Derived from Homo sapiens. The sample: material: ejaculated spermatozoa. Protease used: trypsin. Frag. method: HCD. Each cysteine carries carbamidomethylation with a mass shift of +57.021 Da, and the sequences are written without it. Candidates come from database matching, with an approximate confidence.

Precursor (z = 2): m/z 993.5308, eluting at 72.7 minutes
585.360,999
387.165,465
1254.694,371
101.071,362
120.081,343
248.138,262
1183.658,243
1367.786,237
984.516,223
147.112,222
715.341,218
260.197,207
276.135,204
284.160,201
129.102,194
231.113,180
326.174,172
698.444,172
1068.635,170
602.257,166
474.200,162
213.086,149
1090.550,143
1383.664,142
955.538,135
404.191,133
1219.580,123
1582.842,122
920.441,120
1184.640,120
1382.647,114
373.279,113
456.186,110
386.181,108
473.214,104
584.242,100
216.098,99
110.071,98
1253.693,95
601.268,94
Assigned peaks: [(147.112, "y1"), (260.197, "y2"), (373.279, "y3"), (585.360, "y5"), (698.444, "y6"), (955.538, "y8"), (1068.635, "y9"), (1183.658, "y10"), (1254.694, "y11"), (1367.786, "y12"), (1582.842, "y14"), (276.135, "b2"), (404.191, "b3"), (129.102, "y1-H2O"), (386.181, "b3-H2O"), (387.165, "b3-NH3"), (473.214, "b4-H2O"), (474.200, "b4-NH3"), (601.268, "b5-H2O"), (602.257, "b5-NH3"), (715.341, "b6-NH3"), (1383.664, "b12-H2O"), (101.071, "a1"), (248.138, "a2"), (984.516, "parent-H2O^2"), (213.086, "int. PD"), (216.098, "int. QS"), (120.081, "imm. F")]
Leading candidate: QFQSQLADLQ[+0.9840]QLPDILK - 55% / QFQSQLADLQQ[+0.9840]LPDILK - 40%
The site of the modification is ambiguous.
Protein: Outer dense fiber protein 2 (ODF2, Q5BJF6) | Taxon: Homo sapiens